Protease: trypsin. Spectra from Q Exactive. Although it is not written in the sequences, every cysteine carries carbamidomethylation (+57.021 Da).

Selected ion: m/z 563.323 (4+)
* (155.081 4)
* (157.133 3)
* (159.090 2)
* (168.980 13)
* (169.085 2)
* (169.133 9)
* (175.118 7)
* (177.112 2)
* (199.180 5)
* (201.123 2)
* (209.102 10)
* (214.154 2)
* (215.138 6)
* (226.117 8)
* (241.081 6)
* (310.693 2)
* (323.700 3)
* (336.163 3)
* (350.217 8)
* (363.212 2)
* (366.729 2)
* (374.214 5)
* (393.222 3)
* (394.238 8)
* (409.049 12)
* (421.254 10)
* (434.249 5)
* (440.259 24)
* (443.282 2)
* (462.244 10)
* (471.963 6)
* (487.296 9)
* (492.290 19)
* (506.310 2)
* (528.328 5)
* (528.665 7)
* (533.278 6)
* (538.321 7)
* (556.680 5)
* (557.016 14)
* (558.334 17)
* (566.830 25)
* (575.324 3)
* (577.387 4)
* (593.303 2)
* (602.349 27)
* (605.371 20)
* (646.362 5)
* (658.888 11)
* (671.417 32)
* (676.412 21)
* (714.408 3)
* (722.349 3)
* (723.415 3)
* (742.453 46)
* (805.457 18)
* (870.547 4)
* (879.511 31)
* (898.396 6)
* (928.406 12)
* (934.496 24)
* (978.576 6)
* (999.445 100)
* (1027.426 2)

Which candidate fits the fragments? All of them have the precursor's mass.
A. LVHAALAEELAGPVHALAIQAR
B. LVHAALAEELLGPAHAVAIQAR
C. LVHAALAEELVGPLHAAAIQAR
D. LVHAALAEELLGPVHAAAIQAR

Best fit: A

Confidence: 99%
Peaks accounted for: 175.118 y1, 374.214 y3, 487.296 y4, 558.334 y5, 671.417 y6, 742.453 y7, 879.511 y8, 440.259 y8++, 978.576 y9, 538.321 y10++, 566.830 y11++, 602.349 y12++, 658.888 y13++, 723.415 y14++, 350.217 b3, 421.254 b4, 492.290 b5, 605.371 b6, 676.412 b7, 805.457 b8, 934.496 b9, 714.408 y14-H2O++, 155.081 int. GP, 209.102 int. HA, 226.117 int. AGP, 393.222 int. HAAL